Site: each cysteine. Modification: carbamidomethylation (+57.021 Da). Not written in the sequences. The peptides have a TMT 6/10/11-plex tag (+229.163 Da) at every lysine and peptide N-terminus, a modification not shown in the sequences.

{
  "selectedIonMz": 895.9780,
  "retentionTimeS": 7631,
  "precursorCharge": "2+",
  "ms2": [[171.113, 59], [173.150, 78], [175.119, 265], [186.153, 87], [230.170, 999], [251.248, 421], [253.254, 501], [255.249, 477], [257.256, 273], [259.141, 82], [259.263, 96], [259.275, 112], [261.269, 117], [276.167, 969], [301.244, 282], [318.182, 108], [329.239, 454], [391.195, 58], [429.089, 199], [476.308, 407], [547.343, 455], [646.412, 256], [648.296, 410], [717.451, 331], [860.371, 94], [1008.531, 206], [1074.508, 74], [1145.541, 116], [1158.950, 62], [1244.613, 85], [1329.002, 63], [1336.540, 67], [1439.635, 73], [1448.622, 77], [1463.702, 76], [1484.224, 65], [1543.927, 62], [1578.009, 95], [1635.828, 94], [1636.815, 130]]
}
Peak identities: 175.119 y1 +R; 276.167 y2 +T; 391.195 y3 +D; 648.296 y5 +QE; 860.371 y7 +PD; 1074.508 y9 +IT; 1145.541 y10 +A; 1244.613 y11 +V; 329.239 b1 +V; 476.308 b2 +F; 547.343 b3 +A; 646.412 b4 +V; 717.451 b5 +A; 259.141 y2-NH3; 301.244 a1; 171.113 int. AV; 318.182 int. FAV; 230.170 intact tag
Suggested sequence: VFAVAITPDQEDTR
Confidence: 0.99
Calculated mass: 1789.9413 Da; Error: +0.1 ppm; Backbone bonds with an ion: 10 of 13; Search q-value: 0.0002; Organism: Cyprinodon variegatus; Order not shown by the fragments: I6-T7, P8-D9, Q10-E11

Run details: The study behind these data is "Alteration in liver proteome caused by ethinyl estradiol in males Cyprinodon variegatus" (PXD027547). Species: Cyprinodon variegatus. Sample conditions: run type: fraction series; material: liver; sex: male; TMT mix: 5 ethinyl estradiol 100 ng/L pools and 5 solvent control (DMSO) pools; time: 7 days exposure. The digest was prepared with trypsin. The mass spectrometer used for acquisition was LTQ Orbitrap Elite.